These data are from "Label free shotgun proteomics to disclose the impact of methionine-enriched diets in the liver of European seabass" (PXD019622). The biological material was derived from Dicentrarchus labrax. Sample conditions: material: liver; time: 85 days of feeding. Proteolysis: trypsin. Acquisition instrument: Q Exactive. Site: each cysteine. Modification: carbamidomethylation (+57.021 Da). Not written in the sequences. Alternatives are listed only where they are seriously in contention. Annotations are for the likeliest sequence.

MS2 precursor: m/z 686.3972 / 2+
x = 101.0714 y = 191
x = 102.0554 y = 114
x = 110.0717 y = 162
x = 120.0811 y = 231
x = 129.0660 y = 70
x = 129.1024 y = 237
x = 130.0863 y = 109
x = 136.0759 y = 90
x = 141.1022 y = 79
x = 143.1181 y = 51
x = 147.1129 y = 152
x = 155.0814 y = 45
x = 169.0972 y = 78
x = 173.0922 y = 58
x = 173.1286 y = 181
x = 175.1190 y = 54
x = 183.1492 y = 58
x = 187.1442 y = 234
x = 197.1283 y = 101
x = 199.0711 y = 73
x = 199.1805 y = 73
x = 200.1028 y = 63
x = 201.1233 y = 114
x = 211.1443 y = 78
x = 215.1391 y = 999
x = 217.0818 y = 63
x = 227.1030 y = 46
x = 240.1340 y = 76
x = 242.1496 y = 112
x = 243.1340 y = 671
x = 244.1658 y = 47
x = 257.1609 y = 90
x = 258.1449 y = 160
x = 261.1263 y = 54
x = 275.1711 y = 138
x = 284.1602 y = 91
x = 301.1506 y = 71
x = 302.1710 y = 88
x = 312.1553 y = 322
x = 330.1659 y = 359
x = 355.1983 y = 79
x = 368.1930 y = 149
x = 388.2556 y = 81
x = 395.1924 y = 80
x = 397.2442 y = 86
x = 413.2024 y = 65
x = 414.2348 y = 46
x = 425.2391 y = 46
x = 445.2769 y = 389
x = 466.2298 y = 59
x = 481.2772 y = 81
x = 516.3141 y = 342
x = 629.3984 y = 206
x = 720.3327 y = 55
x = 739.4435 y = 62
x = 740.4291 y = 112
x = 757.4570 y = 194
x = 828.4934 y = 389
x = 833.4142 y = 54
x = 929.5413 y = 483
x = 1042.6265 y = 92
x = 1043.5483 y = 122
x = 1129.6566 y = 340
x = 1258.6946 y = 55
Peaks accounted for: {"y1 +K": 147.1129, "y2 +Q": 275.1711, "y3 +L": 388.2556, "y4 +G": 445.2769, "y5 +A": 516.3141, "y6 +L": 629.3984, "y7 +Q": 757.4570, "y8 +A": 828.4934, "y9 +T": 929.5413, "y10 +L": 1042.6265, "y11 +S": 1129.6566, "y12 +E": 1258.6946, "b2 +IE": 243.1340, "b3 +S": 330.1659, "y1-H2O": 129.1024, "y1-NH3": 130.0863, "y2-H2O": 257.1609, "y2-NH3": 258.1449, "y7-NH3": 740.4291, "b3-H2O": 312.1553, "b4-H2O": 425.2391, "a2": 215.1391, "a3": 302.1710, "int(AG)": 129.0660, "int(TA-H2O)": 155.0814, "int(TA)": 173.0922, "int(SL-CO)": 173.1286, "int(ES-H2O)": 199.0711, "int(AQ)": 200.1028, "int(SL)": 201.1233, "int(ES)": 217.0818, "int(QL)": 242.1496, "int(TAQ)": 301.1506, "int(LTAQ)": 414.2348, "Q immonium": 101.0714, "E immonium": 102.0554}
Assignment: IESLTAQLAGLQK [0.99]
Formula: C60H106N16O20 | Calculated mass: 1370.7769 Da | Precursor error: +2.1 ppm | Matched intensity: 74% | Cleavages seen: 12 of 12 | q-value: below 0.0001 | From protein: Lamin B1 (lmnb1, A0A8P4JWV4) | Precursor neutral mass: 1370.780 Da | Order not shown by the fragments: none